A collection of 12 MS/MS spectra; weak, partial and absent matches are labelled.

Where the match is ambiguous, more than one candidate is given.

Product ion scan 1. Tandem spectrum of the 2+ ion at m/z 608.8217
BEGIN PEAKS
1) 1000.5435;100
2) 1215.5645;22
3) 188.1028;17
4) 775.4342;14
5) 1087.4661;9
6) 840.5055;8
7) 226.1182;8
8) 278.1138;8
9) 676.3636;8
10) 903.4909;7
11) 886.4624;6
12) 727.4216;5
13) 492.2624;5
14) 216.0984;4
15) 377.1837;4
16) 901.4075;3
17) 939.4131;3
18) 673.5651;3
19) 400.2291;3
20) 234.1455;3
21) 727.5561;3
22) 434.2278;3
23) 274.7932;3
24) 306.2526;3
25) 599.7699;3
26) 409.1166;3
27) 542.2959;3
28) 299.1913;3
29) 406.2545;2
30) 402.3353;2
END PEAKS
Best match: NTPQVNQSLSK as its M+1 isotope (secure, 99%)
Assigned peaks: [(188.10, "a2"), (216.10, "b2"), (226.12, "internal PQ"), (234.15, "y2"), (492.26, "y9-NH3++"), (542.30, "y10-H2O++"), (676.36, "y6"), (775.43, "y7"), (886.46, "y8-NH3"), (903.49, "y8"), (1000.54, "y9")]

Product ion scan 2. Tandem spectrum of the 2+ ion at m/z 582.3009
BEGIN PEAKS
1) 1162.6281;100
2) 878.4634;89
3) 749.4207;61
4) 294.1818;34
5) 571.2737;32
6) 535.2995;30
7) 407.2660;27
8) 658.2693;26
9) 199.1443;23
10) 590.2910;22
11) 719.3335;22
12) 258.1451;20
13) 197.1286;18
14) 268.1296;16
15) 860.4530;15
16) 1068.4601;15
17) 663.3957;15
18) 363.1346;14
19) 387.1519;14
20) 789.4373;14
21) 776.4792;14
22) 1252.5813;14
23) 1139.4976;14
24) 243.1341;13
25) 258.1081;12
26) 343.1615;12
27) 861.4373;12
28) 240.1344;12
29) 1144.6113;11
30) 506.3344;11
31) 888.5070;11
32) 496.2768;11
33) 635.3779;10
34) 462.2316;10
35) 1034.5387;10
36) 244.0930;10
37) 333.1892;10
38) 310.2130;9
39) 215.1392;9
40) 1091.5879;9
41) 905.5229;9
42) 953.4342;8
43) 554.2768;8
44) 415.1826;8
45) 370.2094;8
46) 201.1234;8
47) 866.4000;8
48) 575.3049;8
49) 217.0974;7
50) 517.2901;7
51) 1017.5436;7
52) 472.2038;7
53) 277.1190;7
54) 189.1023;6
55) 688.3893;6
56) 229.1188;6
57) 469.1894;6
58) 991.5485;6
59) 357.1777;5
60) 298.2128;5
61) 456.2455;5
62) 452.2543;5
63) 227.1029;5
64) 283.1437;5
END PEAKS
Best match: [+27.9949]-GSLENEVLFK (favoured, 80%); GS[+27.9949]LENEVLFK (outside chance, 5%)
The doubt is over which residue is modified.
Assigned peaks, assuming the first: [(258.15, "a3"), (268.13, "b3-H2O"), (294.18, "y2"), (343.16, "internal NEV"), (357.18, "internal LEN"), (407.27, "y3"), (415.18, "b4"), (456.25, "internal NEVL"), (472.20, "internal ENEV"), (496.28, "y8++"), (506.33, "y4"), (635.38, "y5"), (658.27, "b6"), (749.42, "y6"), (860.45, "y7-H2O"), (861.44, "y7-NH3"), (878.46, "y7"), (991.55, "y8")]

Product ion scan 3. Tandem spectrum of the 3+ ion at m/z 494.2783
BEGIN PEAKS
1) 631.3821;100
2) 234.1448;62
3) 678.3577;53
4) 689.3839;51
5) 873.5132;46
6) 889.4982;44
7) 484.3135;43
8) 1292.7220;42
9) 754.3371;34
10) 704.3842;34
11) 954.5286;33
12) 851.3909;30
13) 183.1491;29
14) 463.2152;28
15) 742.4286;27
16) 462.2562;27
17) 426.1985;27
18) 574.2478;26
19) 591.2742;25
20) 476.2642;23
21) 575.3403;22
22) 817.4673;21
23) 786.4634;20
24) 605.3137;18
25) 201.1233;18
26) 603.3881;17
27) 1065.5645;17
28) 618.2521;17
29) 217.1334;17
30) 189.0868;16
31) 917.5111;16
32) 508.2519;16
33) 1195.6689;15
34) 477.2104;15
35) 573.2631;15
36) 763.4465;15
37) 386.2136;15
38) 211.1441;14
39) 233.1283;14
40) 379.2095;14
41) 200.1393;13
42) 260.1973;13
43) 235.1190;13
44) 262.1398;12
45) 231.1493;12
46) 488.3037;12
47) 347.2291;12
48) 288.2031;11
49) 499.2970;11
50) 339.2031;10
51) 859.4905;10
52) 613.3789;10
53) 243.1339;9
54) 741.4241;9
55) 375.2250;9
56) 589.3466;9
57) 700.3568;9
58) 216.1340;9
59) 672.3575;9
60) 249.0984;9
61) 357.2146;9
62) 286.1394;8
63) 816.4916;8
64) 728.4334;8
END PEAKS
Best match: IQHELGINIDSLK as its M+1 isotope (secure, 99%)
Assigned peaks: [(260.20, "y2"), (347.23, "y3"), (379.21, "b3"), (462.26, "y4"), (508.25, "b4"), (575.34, "y5"), (672.36, "y6-NH3"), (678.36, "b6"), (689.38, "y6"), (859.49, "y8")]

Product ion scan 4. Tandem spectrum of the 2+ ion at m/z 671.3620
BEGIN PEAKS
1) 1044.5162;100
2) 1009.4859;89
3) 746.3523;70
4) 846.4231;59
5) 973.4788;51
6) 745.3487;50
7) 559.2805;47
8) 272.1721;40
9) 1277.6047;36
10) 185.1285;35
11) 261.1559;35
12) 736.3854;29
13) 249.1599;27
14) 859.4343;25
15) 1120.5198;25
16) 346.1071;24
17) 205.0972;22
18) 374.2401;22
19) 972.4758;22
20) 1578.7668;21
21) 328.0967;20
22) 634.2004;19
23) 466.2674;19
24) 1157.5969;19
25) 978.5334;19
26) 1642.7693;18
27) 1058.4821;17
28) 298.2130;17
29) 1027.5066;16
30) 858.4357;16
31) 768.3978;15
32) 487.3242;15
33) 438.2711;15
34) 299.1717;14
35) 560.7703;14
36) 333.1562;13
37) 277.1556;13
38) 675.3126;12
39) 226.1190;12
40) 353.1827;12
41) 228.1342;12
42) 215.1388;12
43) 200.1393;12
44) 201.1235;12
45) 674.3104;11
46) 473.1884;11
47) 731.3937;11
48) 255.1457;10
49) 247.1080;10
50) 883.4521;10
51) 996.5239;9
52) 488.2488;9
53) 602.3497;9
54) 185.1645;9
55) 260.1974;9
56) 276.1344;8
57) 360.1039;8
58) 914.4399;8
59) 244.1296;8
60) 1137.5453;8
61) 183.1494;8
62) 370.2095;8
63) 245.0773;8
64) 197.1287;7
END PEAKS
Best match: LAIANIADASEPR as its M+1 isotope (secure, 99%)
Assigned peaks: [(185.13, "b2"), (255.15, "y2-NH3"), (272.17, "y2"), (298.21, "b3"), (299.17, "internal IAN"), (370.21, "internal AIAN"), (466.27, "b5-NH3"), (488.25, "y4"), (559.28, "y5"), (674.31, "y6"), (675.31, "y6 13C"), (745.35, "y7"), (746.35, "y7 13C"), (858.44, "y8"), (859.43, "y8 13C"), (972.48, "y9"), (973.48, "y9 13C")]

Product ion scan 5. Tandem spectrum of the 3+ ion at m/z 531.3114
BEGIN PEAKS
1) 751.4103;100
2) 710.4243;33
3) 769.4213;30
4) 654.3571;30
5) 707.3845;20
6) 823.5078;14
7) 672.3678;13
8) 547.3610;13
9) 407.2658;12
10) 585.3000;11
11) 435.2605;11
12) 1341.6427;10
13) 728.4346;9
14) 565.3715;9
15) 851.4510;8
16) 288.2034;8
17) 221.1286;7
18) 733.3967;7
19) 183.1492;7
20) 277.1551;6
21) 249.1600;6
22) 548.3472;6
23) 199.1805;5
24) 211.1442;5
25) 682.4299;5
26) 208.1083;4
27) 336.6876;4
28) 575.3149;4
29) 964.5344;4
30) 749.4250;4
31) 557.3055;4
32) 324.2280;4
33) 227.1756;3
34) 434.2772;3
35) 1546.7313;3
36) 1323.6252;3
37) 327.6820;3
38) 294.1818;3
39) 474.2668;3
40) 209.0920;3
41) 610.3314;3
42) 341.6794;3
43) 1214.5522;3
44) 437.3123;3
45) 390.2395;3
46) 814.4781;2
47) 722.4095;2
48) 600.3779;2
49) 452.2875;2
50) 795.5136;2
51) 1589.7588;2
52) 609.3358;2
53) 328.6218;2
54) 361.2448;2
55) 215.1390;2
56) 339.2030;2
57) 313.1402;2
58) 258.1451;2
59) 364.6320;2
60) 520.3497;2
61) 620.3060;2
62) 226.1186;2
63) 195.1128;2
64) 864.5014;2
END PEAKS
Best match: not identified

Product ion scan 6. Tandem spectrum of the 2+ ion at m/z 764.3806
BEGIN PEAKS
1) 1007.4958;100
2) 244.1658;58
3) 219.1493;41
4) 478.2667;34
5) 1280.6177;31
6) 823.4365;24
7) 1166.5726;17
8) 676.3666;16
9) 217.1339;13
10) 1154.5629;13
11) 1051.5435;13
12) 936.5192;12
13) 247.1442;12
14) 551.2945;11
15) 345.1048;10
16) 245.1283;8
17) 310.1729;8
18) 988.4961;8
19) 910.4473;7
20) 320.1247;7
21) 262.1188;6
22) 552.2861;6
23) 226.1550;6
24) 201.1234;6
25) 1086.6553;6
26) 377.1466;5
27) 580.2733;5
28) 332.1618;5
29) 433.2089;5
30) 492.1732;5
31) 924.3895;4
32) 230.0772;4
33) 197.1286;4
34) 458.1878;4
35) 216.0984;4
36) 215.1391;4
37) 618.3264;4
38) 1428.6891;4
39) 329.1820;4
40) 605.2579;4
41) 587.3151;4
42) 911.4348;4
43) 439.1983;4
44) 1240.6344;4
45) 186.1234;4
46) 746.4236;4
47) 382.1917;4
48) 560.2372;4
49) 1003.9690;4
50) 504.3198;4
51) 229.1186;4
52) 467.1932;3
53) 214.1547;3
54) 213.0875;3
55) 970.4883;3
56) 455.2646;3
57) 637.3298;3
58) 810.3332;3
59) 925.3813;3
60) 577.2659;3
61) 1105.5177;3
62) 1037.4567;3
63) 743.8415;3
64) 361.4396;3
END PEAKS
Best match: VFNDDLFGDFIPK as its M+1 isotope (secure, 99%)
Assigned peaks: [(219.15, "a2"), (226.16, "y2-H2O"), (244.17, "y2"), (247.14, "b2"), (320.12, "internal FGD"), (345.10, "internal NDD"), (377.15, "internal FND"), (433.21, "internal DLFG"), (458.19, "internal NDDL"), (467.19, "internal FGDF"), (492.17, "internal FNDD"), (504.32, "y4"), (676.37, "y6"), (823.44, "y7"), (936.52, "y8"), (1051.54, "y9"), (1166.57, "y10"), (1280.62, "y11")]

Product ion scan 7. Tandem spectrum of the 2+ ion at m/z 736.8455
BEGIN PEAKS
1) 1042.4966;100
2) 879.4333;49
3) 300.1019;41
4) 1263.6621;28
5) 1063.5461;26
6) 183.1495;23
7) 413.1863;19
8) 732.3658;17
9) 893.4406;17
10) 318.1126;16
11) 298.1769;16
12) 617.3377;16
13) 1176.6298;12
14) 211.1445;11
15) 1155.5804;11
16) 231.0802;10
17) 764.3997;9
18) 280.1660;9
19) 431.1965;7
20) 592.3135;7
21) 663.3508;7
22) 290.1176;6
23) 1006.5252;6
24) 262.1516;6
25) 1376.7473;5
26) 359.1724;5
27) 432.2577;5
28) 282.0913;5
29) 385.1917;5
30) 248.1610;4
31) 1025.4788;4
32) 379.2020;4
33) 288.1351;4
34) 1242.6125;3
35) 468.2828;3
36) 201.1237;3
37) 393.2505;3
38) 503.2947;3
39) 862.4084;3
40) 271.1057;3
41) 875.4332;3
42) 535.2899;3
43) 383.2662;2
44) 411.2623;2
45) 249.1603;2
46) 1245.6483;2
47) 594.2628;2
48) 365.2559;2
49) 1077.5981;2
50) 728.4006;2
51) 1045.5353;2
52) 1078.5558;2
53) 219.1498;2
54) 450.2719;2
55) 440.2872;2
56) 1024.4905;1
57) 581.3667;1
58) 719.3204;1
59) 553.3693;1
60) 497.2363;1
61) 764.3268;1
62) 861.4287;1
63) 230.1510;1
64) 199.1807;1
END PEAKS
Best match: [+27.9949]-MASIYFDNAGISR (probable, 85%)
Assigned peaks: [(201.12, "internal SI"), (231.08, "b2"), (262.15, "y2"), (290.12, "a3"), (300.10, "b3-H2O"), (318.11, "b3"), (413.19, "b4-H2O"), (431.20, "b4"), (432.26, "y4"), (503.29, "y5"), (594.26, "b5"), (617.34, "y6"), (732.37, "y7"), (861.43, "y8-H2O"), (862.41, "y8-NH3"), (879.43, "y8"), (1024.49, "y9-H2O"), (1025.48, "y9-NH3"), (1042.50, "y9"), (1155.58, "y10"), (1242.61, "y11")]

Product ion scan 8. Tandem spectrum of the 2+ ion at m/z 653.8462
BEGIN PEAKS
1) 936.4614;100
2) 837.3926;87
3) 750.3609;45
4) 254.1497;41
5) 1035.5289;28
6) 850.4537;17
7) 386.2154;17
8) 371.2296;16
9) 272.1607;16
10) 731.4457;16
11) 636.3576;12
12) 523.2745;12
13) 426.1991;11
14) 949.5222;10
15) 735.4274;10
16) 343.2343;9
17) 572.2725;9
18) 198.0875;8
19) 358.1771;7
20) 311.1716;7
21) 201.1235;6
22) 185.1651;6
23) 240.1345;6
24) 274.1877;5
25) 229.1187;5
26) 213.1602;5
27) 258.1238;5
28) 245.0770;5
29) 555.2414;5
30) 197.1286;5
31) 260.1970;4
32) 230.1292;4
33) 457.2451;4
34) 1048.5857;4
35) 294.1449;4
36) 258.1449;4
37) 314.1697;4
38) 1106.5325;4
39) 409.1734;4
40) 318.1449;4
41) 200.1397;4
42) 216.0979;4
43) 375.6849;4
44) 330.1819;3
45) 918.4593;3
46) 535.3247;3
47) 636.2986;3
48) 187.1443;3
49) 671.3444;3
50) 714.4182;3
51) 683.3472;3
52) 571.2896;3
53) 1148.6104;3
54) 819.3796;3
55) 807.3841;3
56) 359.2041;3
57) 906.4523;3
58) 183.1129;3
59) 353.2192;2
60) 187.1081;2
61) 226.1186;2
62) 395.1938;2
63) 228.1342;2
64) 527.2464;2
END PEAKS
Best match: ASLVVSPYMSPR (secure, 99%)
Assigned peaks: [(183.11, "internal SL-H2O"), (185.17, "internal LV-CO"), (187.11, "internal VS"), (201.12, "internal SL"), (213.16, "internal LV"), (254.15, "b3-H2O"), (272.16, "b3"), (343.23, "a4"), (353.22, "b4-H2O"), (359.20, "y3"), (371.23, "b4"), (375.68, "y6++"), (750.36, "y6"), (819.38, "y7-H2O"), (837.39, "y7"), (918.46, "y8-H2O"), (936.46, "y8"), (1148.61, "y10")]

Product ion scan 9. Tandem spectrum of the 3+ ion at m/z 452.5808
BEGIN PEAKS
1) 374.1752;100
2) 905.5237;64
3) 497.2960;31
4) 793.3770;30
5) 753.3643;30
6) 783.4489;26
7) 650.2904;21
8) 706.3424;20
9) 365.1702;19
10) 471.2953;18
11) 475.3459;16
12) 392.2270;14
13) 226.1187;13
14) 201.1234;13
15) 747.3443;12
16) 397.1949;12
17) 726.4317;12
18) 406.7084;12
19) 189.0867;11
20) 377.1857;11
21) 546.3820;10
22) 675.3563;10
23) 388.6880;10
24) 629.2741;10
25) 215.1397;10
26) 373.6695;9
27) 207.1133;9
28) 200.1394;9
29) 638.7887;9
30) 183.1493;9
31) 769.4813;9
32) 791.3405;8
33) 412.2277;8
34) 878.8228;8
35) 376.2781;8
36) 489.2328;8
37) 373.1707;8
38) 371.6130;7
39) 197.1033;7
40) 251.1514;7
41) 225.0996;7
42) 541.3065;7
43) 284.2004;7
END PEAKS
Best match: TSSSPLGPSAAKPR (probable, 90%)
Assigned peaks: [(189.09, "b2"), (392.23, "y8++"), (497.30, "y10++"), (726.43, "y7"), (783.45, "y8")]

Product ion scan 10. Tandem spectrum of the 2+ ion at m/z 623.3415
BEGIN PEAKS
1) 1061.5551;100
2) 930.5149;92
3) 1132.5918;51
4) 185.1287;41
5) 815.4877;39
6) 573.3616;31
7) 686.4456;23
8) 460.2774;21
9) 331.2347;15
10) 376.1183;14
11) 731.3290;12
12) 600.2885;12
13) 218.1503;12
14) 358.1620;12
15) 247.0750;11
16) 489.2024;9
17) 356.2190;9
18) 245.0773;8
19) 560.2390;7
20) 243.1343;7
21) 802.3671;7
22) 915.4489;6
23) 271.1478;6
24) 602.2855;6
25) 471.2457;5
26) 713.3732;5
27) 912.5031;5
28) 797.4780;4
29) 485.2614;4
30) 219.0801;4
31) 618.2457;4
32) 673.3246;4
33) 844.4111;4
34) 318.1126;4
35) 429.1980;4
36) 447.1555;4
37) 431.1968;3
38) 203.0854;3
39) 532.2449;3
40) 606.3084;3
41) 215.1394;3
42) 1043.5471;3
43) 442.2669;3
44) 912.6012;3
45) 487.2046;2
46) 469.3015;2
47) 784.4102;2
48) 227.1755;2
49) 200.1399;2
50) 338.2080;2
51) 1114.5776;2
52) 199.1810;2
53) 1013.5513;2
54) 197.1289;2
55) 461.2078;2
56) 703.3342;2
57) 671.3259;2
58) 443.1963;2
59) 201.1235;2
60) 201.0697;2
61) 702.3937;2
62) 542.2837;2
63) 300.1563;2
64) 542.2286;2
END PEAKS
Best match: LAMDEIIEIAK (secure, 99%)
Assigned peaks: [(185.13, "b2"), (199.18, "internal II-CO"), (200.14, "y2-H2O"), (201.12, "y2-NH3"), (203.09, "internal AM"), (215.14, "internal EI-CO"), (218.15, "y2"), (219.08, "internal MD-CO"), (227.18, "internal II"), (243.13, "internal EI"), (245.08, "internal DE"), (247.08, "internal MD"), (318.11, "internal AMD"), (331.23, "y3"), (338.21, "internal EII-H2O"), (356.22, "internal EII"), (358.16, "internal DEI"), (376.12, "internal MDE"), (431.20, "b4"), (442.27, "y4-H2O"), (447.16, "internal AMDE"), (460.28, "y4"), (469.30, "internal IIEI"), (471.25, "internal DEII"), (485.26, "internal EIIE"), (489.20, "internal MDEI"), (532.24, "a5"), (542.23, "b5-H2O"), (560.24, "b5"), (573.36, "y5"), (673.32, "b6"), (686.45, "y6"), (797.48, "y7-H2O"), (815.49, "y7"), (912.50, "y8-H2O"), (915.45, "b8"), (930.51, "y8"), (1043.55, "y9-H2O"), (1061.56, "y9"), (1114.58, "y10-H2O"), (1132.59, "y10")]

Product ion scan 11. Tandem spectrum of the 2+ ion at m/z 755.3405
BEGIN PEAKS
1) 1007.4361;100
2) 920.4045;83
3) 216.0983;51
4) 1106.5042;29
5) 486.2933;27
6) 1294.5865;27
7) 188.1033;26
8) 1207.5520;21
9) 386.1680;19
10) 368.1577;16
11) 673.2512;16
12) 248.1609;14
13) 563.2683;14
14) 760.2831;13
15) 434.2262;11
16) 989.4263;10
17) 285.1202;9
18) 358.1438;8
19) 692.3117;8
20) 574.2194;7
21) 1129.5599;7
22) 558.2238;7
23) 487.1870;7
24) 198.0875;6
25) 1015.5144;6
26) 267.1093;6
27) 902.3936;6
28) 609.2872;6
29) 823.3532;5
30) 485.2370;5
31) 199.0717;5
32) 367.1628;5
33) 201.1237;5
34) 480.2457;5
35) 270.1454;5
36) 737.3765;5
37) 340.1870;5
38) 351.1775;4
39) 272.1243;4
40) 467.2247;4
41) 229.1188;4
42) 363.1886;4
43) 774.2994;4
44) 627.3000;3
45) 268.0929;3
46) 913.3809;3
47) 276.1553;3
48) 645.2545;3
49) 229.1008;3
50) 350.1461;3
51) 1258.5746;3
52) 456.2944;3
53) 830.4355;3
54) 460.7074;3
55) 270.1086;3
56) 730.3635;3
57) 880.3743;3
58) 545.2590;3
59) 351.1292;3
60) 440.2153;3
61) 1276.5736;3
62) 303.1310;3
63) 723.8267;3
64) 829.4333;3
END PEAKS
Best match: NTSTVSPMEEADTK (secure, 99%)
Assigned peaks: [(188.10, "a2"), (198.09, "b2-H2O"), (199.07, "b2-NH3"), (201.12, "internal TV"), (216.10, "b2"), (229.10, "internal PM"), (248.16, "y2"), (285.12, "b3-H2O"), (303.13, "b3"), (358.14, "internal PME"), (363.19, "y3"), (386.17, "b4-H2O"), (434.23, "y4"), (460.71, "y8++"), (485.24, "b5-H2O"), (487.19, "internal PMEE"), (545.26, "y5-H2O"), (558.22, "internal PMEEA"), (563.27, "y5"), (673.25, "internal PMEEAD"), (692.31, "y6"), (823.35, "y7"), (902.39, "y8-H2O"), (920.40, "y8"), (989.43, "y9-H2O"), (1007.44, "y9"), (1106.50, "y10"), (1207.55, "y11"), (1276.57, "y12-H2O"), (1294.59, "y12")]

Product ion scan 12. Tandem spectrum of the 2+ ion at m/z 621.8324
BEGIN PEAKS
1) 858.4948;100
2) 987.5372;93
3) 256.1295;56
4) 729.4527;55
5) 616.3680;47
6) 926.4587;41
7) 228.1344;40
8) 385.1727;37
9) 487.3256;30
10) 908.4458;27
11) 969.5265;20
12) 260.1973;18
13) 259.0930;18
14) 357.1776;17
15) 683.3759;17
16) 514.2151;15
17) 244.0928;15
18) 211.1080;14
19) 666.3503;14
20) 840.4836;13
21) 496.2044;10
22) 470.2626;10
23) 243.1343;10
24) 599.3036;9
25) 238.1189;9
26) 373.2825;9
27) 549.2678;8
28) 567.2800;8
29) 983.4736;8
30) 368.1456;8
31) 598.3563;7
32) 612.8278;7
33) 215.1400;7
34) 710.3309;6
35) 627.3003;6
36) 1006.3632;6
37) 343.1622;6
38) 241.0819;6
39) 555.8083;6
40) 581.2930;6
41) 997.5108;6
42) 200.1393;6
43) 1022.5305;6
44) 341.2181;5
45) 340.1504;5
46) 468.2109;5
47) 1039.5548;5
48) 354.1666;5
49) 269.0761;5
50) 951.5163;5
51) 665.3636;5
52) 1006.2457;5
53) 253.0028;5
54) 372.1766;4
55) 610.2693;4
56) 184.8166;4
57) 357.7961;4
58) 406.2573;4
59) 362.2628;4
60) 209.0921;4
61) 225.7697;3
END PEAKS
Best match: [+27.9949]-NIEELENLLK (probable, 85%)
Assigned peaks: [(215.14, "internal IE-CO"), (228.13, "a2"), (238.12, "b2-H2O"), (241.08, "internal EE-H2O"), (243.13, "internal IE"), (244.09, "internal EN"), (256.13, "b2"), (259.09, "internal EE"), (260.20, "y2"), (341.22, "internal NLL"), (354.17, "internal IEE-H2O"), (357.18, "a3"), (368.15, "b3-NH3"), (372.18, "internal IEE"), (373.28, "y3"), (385.17, "b3"), (470.26, "internal LENL"), (487.33, "y4"), (496.20, "b4-H2O"), (514.22, "b4"), (598.36, "y5-H2O"), (599.30, "a5"), (610.27, "b5-NH3"), (612.83, "parent-H2O++"), (616.37, "y5"), (627.30, "b5"), (729.45, "y6"), (840.48, "y7-H2O"), (858.49, "y7"), (969.53, "y8-H2O"), (983.47, "b8"), (987.54, "y8")]

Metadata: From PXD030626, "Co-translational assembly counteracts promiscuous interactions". Sample from Saccharomyces cerevisiae. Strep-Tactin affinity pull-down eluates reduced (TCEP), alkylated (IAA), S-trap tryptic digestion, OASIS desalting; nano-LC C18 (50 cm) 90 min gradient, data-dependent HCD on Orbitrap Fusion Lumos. Proteins were proteolysed with trypsin. The mass spectrometer used for acquisition was Orbitrap Fusion Lumos. Fragment peaks have been charge-reduced to 1+ wherever their charge could be determined.